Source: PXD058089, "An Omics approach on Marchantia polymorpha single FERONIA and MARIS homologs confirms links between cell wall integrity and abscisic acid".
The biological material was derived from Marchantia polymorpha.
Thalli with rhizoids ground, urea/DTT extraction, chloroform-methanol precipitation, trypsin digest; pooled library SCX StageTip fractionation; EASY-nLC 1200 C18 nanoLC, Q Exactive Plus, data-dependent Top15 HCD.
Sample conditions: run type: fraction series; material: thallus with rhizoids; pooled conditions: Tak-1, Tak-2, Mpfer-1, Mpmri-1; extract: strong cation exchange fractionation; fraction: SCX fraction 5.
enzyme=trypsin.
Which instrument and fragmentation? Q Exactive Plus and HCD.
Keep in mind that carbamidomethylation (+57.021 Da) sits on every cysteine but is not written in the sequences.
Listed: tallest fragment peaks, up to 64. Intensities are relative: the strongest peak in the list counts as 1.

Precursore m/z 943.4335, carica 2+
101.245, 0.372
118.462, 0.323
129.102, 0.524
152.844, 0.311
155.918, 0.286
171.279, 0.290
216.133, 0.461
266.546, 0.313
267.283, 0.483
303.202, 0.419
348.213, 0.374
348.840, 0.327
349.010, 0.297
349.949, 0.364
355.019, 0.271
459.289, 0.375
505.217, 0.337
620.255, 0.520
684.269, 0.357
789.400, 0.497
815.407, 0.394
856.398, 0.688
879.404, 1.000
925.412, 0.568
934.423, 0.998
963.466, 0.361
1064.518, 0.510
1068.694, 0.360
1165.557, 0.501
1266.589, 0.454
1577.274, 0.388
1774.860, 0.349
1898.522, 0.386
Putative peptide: SSSKDDTTTSSSGGEGVGVK (very likely, 90%)
Elemental formula: C73H124N22O36 | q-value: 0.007 | From protein: BSD domain-containing protein (AXG93_473s1240, A0A176W3N6) | Organism: Marchantia polymorpha | Measured neutral mass: 1884.852 Da | Order not fixed by the main ion series: S3-D5, S12-E15, G16-V17, G18-K20
Explained peaks: 129.102 -> y1-18, 303.202 -> y3, 459.289 -> y5, 505.217 -> b5, 620.255 -> b6, 789.400 -> y9, 856.398 -> y18^2+, 934.423 -> prec-18^2+, 963.466 -> y11, 1064.518 -> y12, 1165.557 -> y13, 1266.589 -> y14